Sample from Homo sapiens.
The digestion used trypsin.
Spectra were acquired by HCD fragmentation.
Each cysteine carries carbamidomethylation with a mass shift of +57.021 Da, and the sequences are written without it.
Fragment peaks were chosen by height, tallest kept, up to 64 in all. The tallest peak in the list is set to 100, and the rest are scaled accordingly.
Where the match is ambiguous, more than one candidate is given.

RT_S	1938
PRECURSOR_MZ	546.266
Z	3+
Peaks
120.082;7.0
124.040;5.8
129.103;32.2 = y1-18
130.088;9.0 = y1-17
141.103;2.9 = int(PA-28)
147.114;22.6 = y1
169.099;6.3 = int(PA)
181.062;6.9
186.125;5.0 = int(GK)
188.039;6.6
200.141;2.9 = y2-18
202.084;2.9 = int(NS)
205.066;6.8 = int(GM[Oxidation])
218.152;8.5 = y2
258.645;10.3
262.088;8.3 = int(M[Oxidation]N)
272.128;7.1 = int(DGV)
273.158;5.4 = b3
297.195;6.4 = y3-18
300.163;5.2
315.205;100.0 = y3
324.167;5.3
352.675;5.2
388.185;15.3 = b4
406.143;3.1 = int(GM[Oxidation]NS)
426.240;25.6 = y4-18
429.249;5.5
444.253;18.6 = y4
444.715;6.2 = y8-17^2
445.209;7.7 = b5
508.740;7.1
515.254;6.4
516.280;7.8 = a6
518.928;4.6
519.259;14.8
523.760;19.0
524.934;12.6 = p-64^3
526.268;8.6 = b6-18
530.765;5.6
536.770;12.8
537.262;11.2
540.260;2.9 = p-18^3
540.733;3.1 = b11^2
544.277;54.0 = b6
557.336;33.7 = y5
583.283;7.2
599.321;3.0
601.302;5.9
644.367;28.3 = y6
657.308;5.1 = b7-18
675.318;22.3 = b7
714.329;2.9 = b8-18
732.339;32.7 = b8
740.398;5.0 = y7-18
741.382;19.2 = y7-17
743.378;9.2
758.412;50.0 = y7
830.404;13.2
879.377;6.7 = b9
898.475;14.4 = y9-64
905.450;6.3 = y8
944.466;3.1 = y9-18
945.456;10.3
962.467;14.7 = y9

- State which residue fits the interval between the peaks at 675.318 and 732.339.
  Measured gap 57.021 versus residue mass 57.021: a match to glycine (G).

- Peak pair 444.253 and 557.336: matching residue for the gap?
  A difference of 113.083 is observed; it matches leucine or isoleucine (L/I), residue mass 113.084.

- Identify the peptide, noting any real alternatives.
  SGKDGVMGM[Oxidation]NSIEPAK (confidence 99%)

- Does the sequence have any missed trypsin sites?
  The enzyme failed to cut after K3, giving a count of 1.

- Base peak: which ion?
  Ion: y3. m/z: 315.205. Corresponds to the last 3 residues (PAK), charge 1+.